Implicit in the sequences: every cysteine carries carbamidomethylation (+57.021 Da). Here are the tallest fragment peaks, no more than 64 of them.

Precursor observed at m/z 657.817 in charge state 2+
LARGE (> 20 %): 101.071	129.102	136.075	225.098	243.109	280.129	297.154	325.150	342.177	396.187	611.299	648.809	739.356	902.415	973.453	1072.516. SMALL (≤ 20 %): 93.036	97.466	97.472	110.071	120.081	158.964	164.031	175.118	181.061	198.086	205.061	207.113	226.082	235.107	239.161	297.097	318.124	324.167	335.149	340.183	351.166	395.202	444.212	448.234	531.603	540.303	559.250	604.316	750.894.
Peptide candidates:
- QNVAYQYLCR (confident, 99%)
Elemental formula: C57H87N17O17S | Explained intensity: 74% | Bonds covered: 8 of 9 | Source protein: Ras GTPase-activating-like protein IQGAP3 (IQGAP3, Q86VI3) | Location: 27-36 | Observed mass: 1313.619 Da | Order not shown by the fragments: Q1-N2
Fragment annotation: 101.071 a_1+, 136.075 Y immonium, 175.118 y_1+, 207.113 int. AY-CO, 225.098 b_2-H2O+, 226.082 b_2-NH3+, 235.107 int. AY, 243.109 b_2+, 318.124 y_2-NH3+, 324.167 b_3-H2O+, 325.150 b_3-NH3+, 335.149 y_2+, 342.177 b_3+, 395.202 b_4-H2O+, 396.187 b_4-NH3+, 448.234 y_3+, 559.250 b_5-NH3+, 611.299 y_4+, 648.809 parent-H2O++, 739.356 y_5+, 902.415 y_6+, 973.453 y_7+, 1072.516 y_8+

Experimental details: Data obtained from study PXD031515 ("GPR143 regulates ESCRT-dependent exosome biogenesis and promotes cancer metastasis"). The sample comes from Homo sapiens. Analysis was carried out on Q Exactive.